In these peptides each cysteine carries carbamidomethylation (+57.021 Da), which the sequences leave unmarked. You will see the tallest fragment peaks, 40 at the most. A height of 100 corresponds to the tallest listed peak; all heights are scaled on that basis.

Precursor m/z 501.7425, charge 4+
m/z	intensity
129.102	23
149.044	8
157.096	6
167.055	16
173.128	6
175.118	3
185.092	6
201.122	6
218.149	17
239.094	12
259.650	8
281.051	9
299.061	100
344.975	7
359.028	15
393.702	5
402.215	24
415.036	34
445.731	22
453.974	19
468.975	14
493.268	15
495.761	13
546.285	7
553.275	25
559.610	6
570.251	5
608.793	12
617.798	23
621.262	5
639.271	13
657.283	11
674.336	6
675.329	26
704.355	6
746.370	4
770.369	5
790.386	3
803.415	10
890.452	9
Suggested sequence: SPSGPSGSLEN(+0.98)GTKADGKDAK, confident
Mods: deamidation on N11
Calculated mass: 2002.9443 Da
Precursor error: -1.7 ppm
Intensity explained: 34%
Cleavages seen: 10 of 20
Protein's organism: Homo sapiens
Residues whose order the peaks leave open: S1-P2, S3-S6, G12-K14, A15-D16, G17-D19, A20-K21
Identified fragments:
129.102	23	y1-H2O
149.044	8	?
157.096	6	a2
167.055	16	?
173.128	6	?
175.118	3	?
185.092	6	b2
201.122	6	y2-NH3
218.149	17	y2
239.094	12	?
259.650	8	y5 2+
281.051	9	?
299.061	100	?
344.975	7	?
359.028	15	?
393.702	5	?
402.215	24	?
415.036	34	?
445.731	22	?
453.974	19	?
468.975	14	?
493.268	15	?
495.761	13	y10 2+
546.285	7	?
553.275	25	y11 2+
559.610	6	?
570.251	5	b7
608.793	12	y12-H2O 2+
617.798	23	y12 2+
621.262	5	?
639.271	13	b8-H2O
657.283	11	b8
674.336	6	y13 2+
675.329	26	?
704.355	6	y7
746.370	4	y15 2+
770.369	5	b9
790.386	3	?
803.415	10	?
890.452	9	?

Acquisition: The specimen is from Homo sapiens. enzyme=trypsin. Fragment ions were generated by HCD.